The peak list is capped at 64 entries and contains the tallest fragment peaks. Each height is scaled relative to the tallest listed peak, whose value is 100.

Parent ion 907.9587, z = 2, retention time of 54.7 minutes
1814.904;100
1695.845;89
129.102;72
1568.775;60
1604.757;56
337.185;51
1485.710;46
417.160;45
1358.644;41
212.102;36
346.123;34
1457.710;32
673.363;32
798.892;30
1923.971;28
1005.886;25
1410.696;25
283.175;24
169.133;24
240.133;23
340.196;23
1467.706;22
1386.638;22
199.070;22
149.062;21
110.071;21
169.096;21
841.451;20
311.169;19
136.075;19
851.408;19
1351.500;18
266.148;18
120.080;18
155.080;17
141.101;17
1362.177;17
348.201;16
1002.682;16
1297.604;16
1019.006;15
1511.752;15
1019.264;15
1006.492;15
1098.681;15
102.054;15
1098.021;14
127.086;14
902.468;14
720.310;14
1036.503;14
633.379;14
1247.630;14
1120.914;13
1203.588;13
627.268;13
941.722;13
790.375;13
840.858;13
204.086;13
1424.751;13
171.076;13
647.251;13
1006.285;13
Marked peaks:
  1297.604 y11
  1467.706 y13 +GL
  1604.757 y14 +H
  851.408 y15^2 +P
  348.201 b3 +LPH
  1247.630 b12
  1410.696 b13 +Y
  798.892 b14^2 +W
  1695.845 b15 +V
  102.054 y1-H2O
  790.375 b14-NH3^2
  1814.904 precursor
  110.071 imm. H
  136.075 imm. Y
Proposed peptide: LPHGLSIDKDGNYWVT
Conf.: secure
Lower-ranked matches: n/a
Modified residues: none; Chemical formula: C83H123N21O25; Theoretical neutral mass: 1813.8999 Da; Error: +1.6 ppm; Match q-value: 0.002; Protein: Peptidyl-glycine alpha-amidating monooxygenase (PAM, P10731); Neutral mass: 1813.903 Da; Order not fixed by the main ion series: G4-L5, S6-N12

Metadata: In terms of species, the sample is from Bos taurus. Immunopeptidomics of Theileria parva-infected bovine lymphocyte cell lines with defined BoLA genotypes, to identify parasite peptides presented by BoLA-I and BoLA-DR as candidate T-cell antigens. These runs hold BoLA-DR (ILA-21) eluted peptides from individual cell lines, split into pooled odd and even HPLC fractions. No digest: the peptides were measured without adding a protease.